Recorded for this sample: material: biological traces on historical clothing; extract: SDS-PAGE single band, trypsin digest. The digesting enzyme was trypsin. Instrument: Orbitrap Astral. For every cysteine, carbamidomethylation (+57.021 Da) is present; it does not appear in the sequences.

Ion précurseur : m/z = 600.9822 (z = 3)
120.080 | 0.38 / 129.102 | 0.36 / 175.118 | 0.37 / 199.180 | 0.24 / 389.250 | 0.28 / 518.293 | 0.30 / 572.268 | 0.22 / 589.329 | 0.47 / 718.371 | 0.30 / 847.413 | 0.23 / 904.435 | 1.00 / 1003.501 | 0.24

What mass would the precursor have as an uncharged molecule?
1799.925 Da, obtained as 3 × (m/z − 1.00728).

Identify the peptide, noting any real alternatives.
1. LLNDSAALVGEEAETLR (very high)

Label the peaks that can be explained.
  175.118 y1
  199.180 a2
  389.250 y3
  518.293 y4
  589.329 y5
  718.371 y6
  847.413 y7
  904.435 y8
  1003.501 y9

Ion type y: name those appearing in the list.
y1, y3, y4, y5, y6, y7, y8 and y9.

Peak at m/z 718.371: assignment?
The signal at m/z 718.371 corresponds to y6, namely the last 6 residues (EAETLR), charge 1+.